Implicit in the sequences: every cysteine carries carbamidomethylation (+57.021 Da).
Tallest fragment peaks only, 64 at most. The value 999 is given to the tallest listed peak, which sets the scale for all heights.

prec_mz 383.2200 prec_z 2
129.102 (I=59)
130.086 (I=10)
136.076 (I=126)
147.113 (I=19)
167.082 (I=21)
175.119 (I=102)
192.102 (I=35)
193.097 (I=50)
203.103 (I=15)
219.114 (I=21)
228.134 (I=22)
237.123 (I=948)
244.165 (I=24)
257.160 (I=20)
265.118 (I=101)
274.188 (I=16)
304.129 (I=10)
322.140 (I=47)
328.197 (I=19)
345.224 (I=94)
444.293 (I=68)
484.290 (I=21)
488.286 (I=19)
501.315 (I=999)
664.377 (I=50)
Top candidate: TYGVAVR
How sure: high
PTMs: none
Formula: C34H56N10O10
Calculated monoisotopic mass: 764.4181 Da
Precursor error: +9.6 ppm
Protein: Cingulin (CGN, Q9P2M7)
Protein positions: 50-56
Species: Homo sapiens
Precursor neutral mass: 764.425 Da
Residues whose order the peaks leave open: none
Peak assignments:
175.119  y1
274.188  y2
345.224  y3
444.293  y4
501.315  y5
664.377  y6
265.118  b2
322.140  b3
257.160  y2-NH3
328.197  y3-NH3
484.290  y5-NH3
304.129  b3-H2O
237.123  a2
228.134  int(GVA)
136.076  immonium Y

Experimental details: The sample originates from Homo sapiens. The spectra were recorded with HCD fragmentation.